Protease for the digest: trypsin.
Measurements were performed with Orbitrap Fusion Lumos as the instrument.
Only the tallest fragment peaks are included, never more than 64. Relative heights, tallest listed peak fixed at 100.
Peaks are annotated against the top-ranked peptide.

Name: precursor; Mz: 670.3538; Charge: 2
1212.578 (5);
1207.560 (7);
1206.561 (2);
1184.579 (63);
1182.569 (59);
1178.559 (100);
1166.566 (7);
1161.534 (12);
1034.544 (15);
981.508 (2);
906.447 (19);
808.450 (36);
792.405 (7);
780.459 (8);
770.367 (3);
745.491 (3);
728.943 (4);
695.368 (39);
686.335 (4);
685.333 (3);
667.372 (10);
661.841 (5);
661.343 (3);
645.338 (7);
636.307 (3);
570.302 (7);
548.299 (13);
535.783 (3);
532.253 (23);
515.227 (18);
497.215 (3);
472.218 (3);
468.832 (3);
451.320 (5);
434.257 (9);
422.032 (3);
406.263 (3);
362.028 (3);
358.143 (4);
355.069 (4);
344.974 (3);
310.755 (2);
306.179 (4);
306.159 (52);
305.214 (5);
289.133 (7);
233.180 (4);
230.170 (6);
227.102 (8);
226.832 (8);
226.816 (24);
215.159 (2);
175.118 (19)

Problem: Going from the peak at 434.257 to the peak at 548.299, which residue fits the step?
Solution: The distance between the peaks is 114.042, which fits the residue mass of asparagine (N), 114.043.

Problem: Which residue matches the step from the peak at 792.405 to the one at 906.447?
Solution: Peak-to-peak difference 114.042; matches asparagine (N), residue mass 114.043.

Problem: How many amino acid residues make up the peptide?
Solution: The peptide is 8 residues long.

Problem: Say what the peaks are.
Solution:
y1: 175.118
y2: 306.159
y4: 532.253
y5: 645.338
y6: 792.405
y7: 906.447
b1: 434.257
b2: 548.299
b3: 695.368
b4: 808.450
b6: 1034.544
y2-NH3: 289.133
y4-NH3: 515.227
a1: 406.263
a3: 667.372
a4: 780.459
precursor-H2O²⁺: 661.343
precursor-NH3²⁺: 661.841
internal PE: 227.102
internal PEM: 358.143
whole tag: 305.214

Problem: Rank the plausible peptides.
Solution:
1) (+304.21)-ENFLPEMR: 99%

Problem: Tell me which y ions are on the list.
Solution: y1, y2, y4, y5, y6 and y7.